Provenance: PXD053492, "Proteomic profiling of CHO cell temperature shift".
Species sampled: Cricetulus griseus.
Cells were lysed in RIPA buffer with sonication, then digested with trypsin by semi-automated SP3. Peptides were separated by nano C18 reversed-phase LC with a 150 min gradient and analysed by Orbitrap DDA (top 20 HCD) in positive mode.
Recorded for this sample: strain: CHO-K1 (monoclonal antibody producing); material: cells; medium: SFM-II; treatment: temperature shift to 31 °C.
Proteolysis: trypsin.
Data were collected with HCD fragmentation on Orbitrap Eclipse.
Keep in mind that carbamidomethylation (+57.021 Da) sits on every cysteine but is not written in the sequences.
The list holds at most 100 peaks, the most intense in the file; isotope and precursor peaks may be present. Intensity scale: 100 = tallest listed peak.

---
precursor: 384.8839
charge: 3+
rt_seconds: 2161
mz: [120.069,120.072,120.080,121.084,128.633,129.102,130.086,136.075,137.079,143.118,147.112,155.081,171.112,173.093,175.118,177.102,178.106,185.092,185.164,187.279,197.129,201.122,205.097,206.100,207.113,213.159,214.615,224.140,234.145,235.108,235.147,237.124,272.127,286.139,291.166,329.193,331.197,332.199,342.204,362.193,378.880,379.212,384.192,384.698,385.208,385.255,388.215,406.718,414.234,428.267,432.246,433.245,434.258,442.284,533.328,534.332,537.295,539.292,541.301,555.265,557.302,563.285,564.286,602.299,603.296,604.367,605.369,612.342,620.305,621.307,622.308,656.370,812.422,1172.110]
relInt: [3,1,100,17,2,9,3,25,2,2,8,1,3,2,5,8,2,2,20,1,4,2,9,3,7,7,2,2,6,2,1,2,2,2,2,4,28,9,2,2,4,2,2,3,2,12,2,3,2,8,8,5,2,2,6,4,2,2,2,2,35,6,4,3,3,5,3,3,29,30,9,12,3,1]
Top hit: QLVAEAIHSGK, high
Mods: none
Calculated monoisotopic mass: 1151.6299 Da
Precursor mass error: -0.0 ppm
Explained intensity: 8%
From protein: Kanadaptin (Slc4a1ap, G3GW95)
Residues: 358-368
Taxon: Cricetulus griseus
Peak identities:
129.102: y_1-H2O
130.086: y_1-NH3
147.112: y_1
214.615: y_4(2+)
224.140: b_2-H2O
291.166: y_3
362.193: y_7-H2O(2+)
378.880: precursor-H2O(3+)
379.212: precursor-H2O(3+) M+1
406.718: y_8(2+)
541.301: b_5
612.342: b_6
812.422: y_8
Probably mixed in: FGMTPSK, 2+, precursor 384.19. Ions: b_2 205.097, y_2 234.145, y_3 331.197, y_4 432.246, y_5 563.285, y_6 620.305